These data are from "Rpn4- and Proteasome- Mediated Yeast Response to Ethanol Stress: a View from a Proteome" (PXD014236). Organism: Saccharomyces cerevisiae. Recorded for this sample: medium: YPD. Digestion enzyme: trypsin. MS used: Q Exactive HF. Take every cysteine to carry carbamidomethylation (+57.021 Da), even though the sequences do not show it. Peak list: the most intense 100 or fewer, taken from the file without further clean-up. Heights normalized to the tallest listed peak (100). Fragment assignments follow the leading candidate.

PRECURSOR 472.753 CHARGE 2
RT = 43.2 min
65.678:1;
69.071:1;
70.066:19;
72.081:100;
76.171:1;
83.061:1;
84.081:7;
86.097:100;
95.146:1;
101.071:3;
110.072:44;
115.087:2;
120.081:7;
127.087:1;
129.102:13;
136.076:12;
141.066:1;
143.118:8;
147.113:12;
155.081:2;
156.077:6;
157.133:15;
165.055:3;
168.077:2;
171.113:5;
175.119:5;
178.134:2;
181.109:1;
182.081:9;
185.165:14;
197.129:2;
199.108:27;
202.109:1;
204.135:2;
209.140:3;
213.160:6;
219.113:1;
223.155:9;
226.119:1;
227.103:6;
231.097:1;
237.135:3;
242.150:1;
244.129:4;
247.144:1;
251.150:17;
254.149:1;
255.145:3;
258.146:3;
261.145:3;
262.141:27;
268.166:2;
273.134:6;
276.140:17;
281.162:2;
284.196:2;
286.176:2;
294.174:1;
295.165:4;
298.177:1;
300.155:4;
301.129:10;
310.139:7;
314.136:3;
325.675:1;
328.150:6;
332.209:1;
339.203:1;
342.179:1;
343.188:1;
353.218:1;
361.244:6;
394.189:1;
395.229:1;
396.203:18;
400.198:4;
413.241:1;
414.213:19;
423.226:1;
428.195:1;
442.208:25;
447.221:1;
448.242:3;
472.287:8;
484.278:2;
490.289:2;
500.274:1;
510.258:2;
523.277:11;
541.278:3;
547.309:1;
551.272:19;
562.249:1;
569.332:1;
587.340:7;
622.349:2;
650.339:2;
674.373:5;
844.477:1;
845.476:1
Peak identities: 182.081 (y_1 +Y) | 295.165 (y_2 +L) | 251.150 (b_2 +HL) | 414.213 (b_3 +Y) | 551.272 (b_4 +H) | 276.140 (b_4²⁺) | 650.339 (b_5 +V) | 325.675 (b_5²⁺) | 396.203 (b_3-H2O) | 223.155 (a_2) | 523.277 (a_4) | 622.349 (a_5) | 185.165 (int. VL-CO) | 209.140 (int. HV-CO) | 213.160 (int. VL) | 237.135 (int. HV) | 273.134 (int. YH-CO) | 301.129 (int. YH) | 400.198 (int. YHV) | 72.081 (Imm-V) | 86.097 (Imm-L/I) | 110.072 (Imm-H) | 136.076 (Imm-Y)
Candidate sequences:
#1 HLYHVLY (0.85)
Chemical formula: C47H65N11O10
Calculated mass: 943.4916 Da
Bonds covered: 5 of 6
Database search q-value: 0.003
Organism: Saccharomyces cerevisiae
Neutral mass: 943.491 Da
Peptide ends: one end was not made by the enzyme